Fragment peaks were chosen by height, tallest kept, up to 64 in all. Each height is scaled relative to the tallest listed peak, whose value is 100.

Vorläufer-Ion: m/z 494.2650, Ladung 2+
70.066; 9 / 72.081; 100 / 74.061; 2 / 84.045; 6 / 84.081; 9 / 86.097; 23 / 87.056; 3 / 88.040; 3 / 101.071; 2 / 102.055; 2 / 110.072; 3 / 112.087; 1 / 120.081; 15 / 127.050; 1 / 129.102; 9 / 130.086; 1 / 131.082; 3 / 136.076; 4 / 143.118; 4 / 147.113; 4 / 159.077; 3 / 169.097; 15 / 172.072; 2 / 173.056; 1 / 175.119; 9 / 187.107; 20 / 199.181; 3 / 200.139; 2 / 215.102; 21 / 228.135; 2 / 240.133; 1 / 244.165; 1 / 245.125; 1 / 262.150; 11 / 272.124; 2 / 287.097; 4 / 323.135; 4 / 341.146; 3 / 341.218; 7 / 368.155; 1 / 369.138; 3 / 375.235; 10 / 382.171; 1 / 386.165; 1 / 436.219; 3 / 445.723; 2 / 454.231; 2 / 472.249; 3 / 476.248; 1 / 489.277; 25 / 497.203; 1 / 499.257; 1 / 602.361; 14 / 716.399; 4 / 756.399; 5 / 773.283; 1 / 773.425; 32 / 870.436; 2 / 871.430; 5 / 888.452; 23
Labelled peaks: 175.119: y1, 262.150: y2, 375.235: y3, 489.277: y4, 602.361: y5, 716.399: y6, 773.425: y7, 888.452: y8, 215.102: b2, 272.124: b3, 386.165: b4, 245.125: y2-NH3, 472.249: y4-NH3, 756.399: y7-NH3, 870.436: y8-H2O, 871.430: y8-NH3, 436.219: y8-NH3 2+, 368.155: b4-H2O, 369.138: b4-NH3, 187.107: a2, 172.072: internal-GN, 173.056: internal-DG, 200.139: internal-NL-CO, 228.135: internal-NL, 287.097: internal-DGN, 341.218: internal-LNL, 72.081: imm. V, 86.097: imm. L/I, 87.056: imm. N, 88.040: imm. D, 112.087: imm. R-NH3
Leading candidate: VDGNLNLSR (prob. 99%)
Molecular formula: C40H70N14O15
Calculated monoisotopic mass: 986.5145 Da
Share of listed intensity explained: 75%
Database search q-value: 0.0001
From protein: protein-serine/threonine phosphatase (TGGT1_232340, S7WBN1)
Protein positions: 392-400
Protein's organism: Toxoplasma gondii
Measured neutral mass: 986.515 Da

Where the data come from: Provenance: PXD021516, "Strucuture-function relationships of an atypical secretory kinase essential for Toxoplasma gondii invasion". Organism of origin: Toxoplasma gondii GT1. Cleaved with trypsin. Run on Q Exactive Plus.